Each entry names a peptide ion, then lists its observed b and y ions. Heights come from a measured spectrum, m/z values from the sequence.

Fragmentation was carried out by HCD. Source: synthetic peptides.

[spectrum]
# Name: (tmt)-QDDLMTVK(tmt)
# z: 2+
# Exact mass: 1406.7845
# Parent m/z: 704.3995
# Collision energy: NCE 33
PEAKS
[358.229, 27] (b1+)
[376.276, 65] (y1+)
[473.256, 46] (b2+)
[475.344, 24] (y2+)
[576.392, 36] (y3+)
[588.283, 100] (b3+)
[701.367, 30] (b4+)
[707.432, 31] (y4+)
[820.516, 68] (y5+)
[832.407, 36] (b5+)
[933.455, 25] (b6+)
[935.543, 40] (y6+)
[1032.523, 24] (b7+)
[1050.570, 38] (y7+)

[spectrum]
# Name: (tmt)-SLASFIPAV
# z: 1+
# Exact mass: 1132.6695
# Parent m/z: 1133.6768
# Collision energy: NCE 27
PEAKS
[286.176, 2] (y3+)
[317.202, 1] (b1+)
[430.286, 3] (b2+)
[501.323, 6] (b3+)
[588.355, 8] (b4+)
[735.424, 38] (b5+)
[848.508, 100] (b6+)
[945.561, 1] (b7+)
[1016.598, 4] (b8+)

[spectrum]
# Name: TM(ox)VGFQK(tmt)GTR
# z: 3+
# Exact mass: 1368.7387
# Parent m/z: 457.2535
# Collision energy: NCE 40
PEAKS
[175.119, 52] (y1+)
[249.090, 36] (b2+)
[276.167, 3] (y2+)
[333.188, 9] (y3+)
[345.727, 11] (y4++)
[348.159, 2] (b3+)
[409.756, 12] (y5++)
[483.290, 18] (y6++)
[511.801, 100] (y7++)
[561.335, 89] (y8++)
[634.853, 2] (y9++)
[1022.594, 1] (y7+)

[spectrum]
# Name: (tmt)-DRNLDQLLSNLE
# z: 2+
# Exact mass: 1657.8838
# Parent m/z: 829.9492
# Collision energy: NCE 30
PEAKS
[148.060, 3] (y1+)
[261.145, 12] (y2+)
[345.197, 8] (b1+)
[375.187, 3] (y3+)
[462.219, 4] (y4+)
[486.259, 11] (b6++)
[501.298, 2] (b2+)
[542.801, 26] (b7++)
[575.304, 2] (y5+)
[599.343, 40] (b8++)
[642.859, 30] (b9++)
[699.881, 100] (b10++)
[728.425, 2] (b4+)
[756.423, 65] (b11++)
[816.446, 6] (y7+)
[843.452, 32] (b5+)
[971.511, 4] (b6+)
[1084.595, 8] (b7+)
[1197.679, 12] (b8+)
[1284.711, 4] (b9+)
[1314.701, 4] (y11+)
[1398.754, 6] (b10+)

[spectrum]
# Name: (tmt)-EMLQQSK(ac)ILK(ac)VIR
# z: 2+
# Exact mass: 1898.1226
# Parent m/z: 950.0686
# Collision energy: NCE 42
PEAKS
[175.119, 48] (y1+)
[288.203, 8] (y2+)
[359.213, 100] (b1+)
[387.271, 9] (y3+)
[490.253, 60] (b2+)
[557.377, 10] (y4+)
[603.337, 27] (b3+)
[670.461, 9] (y5+)
[731.396, 21] (b4+)
[783.545, 6] (y6+)
[859.455, 13] (b5+)
[946.487, 12] (b6+)
[953.651, 4] (y7+)
[1040.683, 9] (y8+)
[1116.592, 9] (b7+)
[1168.741, 7] (y9+)
[1229.676, 4] (b8+)
[1296.800, 7] (y10+)
[1342.760, 3] (b9+)
[1409.884, 4] (y11+)
[1540.924, 4] (y12+)

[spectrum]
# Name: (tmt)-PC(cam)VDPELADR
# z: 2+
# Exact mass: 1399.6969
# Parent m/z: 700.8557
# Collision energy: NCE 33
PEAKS
[175.119, 9] (y1+)
[474.267, 3] (y4+)
[487.254, 1] (b2+)
[586.322, 1] (b3+)
[700.362, 38] (y6+)
[701.349, 100] (b4+)
[927.444, 3] (b6+)
[1226.592, 2] (b9+)

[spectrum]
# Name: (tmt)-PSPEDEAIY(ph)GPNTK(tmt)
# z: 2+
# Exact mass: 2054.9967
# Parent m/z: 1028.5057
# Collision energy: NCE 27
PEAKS
[376.276, 25] (y1+)
[414.255, 50] (b2+)
[477.323, 18] (y2+)
[640.350, 19] (b4+)
[688.419, 17] (y4+)
[745.441, 33] (y5+)
[755.377, 100] (b5+)
[884.420, 25] (b6+)
[955.457, 23] (b7+)
[1068.541, 26] (b8+)
[1101.554, 15] (y7+)
[1172.591, 25] (y8+)
[1301.634, 31] (y9+)
[1311.571, 19] (b9+)
[1368.592, 7] (b10+)
[1416.661, 12] (y10+)
[1579.688, 6] (b12+)
[1642.756, 19] (y12+)

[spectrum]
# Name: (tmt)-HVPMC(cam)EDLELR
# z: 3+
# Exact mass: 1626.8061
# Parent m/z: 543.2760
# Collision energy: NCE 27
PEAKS
[175.119, 8] (y1+)
[233.652, 8] (b2++)
[282.179, 36] (b3++)
[288.203, 16] (y2+)
[347.699, 16] (b4++)
[367.229, 33] (b1+)
[417.246, 8] (y3+)
[427.714, 14] (b5++)
[466.298, 100] (b2+)
[467.719, 11] (y7++)
[492.236, 6] (b6++)
[530.330, 14] (y4+)
[549.749, 23] (b7++)
[581.765, 72] (y9++)
[606.291, 3] (b8++)
[631.299, 3] (y10++)
[645.357, 23] (y5+)
[670.812, 5] (b9++)
[694.391, 14] (b4+)
[774.399, 25] (y6+)
[934.430, 36] (y7+)
[1065.470, 9] (y8+)
[1162.523, 5] (y9+)

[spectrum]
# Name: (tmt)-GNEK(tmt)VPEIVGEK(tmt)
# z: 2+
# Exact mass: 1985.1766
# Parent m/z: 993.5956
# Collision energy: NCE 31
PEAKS
[376.276, 59] (y1+)
[505.318, 11] (y2+)
[530.277, 11] (b3+)
[562.340, 35] (y3+)
[661.408, 30] (y4+)
[712.929, 11] (b9++)
[728.961, 14] (y9++)
[805.961, 12] (b11++)
[887.535, 47] (b4+)
[986.604, 100] (b5+)
[1000.588, 99] (y7+)
[1099.656, 24] (y8+)
[1212.699, 23] (b7+)
[1325.783, 20] (b8+)
[1424.851, 23] (b9+)
[1610.915, 20] (b11+)

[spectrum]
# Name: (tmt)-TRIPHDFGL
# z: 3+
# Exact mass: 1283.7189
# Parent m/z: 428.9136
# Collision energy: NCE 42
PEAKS
[132.102, 35] (y1+)
[189.123, 12] (y2+)
[244.163, 38] (b2++)
[300.705, 8] (b3++)
[331.218, 5] (b1+)
[349.232, 36] (b4++)
[417.761, 41] (b5++)
[475.274, 100] (b6++)
[487.319, 11] (b2+)
[548.809, 3] (b7++)
[577.319, 1] (b8++)
[600.403, 3] (b3+)
[697.456, 5] (b4+)

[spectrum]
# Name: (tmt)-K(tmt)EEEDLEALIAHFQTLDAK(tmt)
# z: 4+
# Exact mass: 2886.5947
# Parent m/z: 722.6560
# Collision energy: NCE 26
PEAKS
[562.340, 50] (y3+)
[613.008, 50] (b12+++)
[662.031, 100] (b13+++)
[704.717, 100] (b14+++)
[738.400, 50] (b15+++)
[776.472, 50] (y5+)
[814.437, 50] (b17+++)
[850.480, 50] (b11++)

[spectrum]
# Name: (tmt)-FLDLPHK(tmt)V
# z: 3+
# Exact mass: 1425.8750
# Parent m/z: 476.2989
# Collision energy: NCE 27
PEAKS
[306.705, 41] (y3++)
[355.232, 68] (y4++)
[377.239, 2] (b1+)
[411.774, 84] (y5++)
[475.344, 48] (y2+)
[476.776, 22] (b6++)
[490.323, 3] (b2+)
[605.350, 100] (b3+)
[612.403, 29] (y3+)
[709.456, 11] (y4+)
[718.434, 55] (b4+)
[815.486, 2] (b5+)

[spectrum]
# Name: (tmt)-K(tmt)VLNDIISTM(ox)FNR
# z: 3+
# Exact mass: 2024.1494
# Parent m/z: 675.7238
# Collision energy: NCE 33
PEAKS
[175.119, 10] (y1+)
[289.162, 1] (y2+)
[294.218, 6] (b1++)
[343.752, 13] (b2++)
[400.294, 17] (b3++)
[436.230, 2] (y3+)
[457.315, 8] (b4++)
[514.829, 100] (b5++)
[571.371, 38] (b6++)
[583.266, 1] (y4+)
[587.428, 2] (b1+)
[627.913, 24] (b7++)
[671.429, 7] (b8++)
[684.313, 2] (y5+)
[686.497, 1] (b2+)
[721.953, 3] (b9++)
[795.470, 1] (b10++)
[884.429, 7] (y7+)
[926.026, 2] (b12++)
[997.514, 6] (y8+)
[1028.651, 2] (b5+)
[1112.541, 2] (y9+)
[1141.734, 2] (b6+)
[1226.583, 2] (y10+)